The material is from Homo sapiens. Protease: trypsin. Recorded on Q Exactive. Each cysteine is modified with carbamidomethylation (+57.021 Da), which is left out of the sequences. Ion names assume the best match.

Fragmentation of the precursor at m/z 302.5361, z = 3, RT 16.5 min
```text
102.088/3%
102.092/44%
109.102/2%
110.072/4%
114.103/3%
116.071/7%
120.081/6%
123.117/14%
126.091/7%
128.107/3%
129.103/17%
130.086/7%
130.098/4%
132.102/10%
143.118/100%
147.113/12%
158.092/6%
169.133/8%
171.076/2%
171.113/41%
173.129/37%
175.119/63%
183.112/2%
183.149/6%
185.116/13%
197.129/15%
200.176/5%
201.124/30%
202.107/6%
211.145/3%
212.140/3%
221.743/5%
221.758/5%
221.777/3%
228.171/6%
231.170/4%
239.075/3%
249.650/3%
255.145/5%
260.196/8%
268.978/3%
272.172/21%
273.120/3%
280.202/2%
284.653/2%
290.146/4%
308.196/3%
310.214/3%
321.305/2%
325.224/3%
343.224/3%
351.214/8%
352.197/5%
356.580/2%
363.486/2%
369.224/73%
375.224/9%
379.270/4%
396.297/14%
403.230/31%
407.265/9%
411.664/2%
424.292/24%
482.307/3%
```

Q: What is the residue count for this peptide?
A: Residue count: 8.

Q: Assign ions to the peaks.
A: 175.119 y1, 272.172 y2, 369.224 y3, 185.116 y3++, 482.307 y4, 228.171 b2, 325.224 b3, 424.292 b4, 158.092 y1-NH3, 255.145 y2-NH3, 351.214 y3-H2O, 352.197 y3-NH3, 211.145 b2-NH3, 308.196 b3-NH3, 407.265 b4-NH3, 200.176 a2, 396.297 a4, 310.214 internal PVI

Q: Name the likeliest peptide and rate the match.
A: {"KVPVIPPR": "almost certain"}

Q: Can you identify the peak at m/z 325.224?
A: m/z 325.224 is due to b3, that is, the first 3 residues (KVP), charge 1+.

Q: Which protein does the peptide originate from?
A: Prolargin (PRELP, P51888), residues 96 to 103.

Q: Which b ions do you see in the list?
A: b2, b3 and b4.

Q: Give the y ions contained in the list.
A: y1, y2, y3 and y4.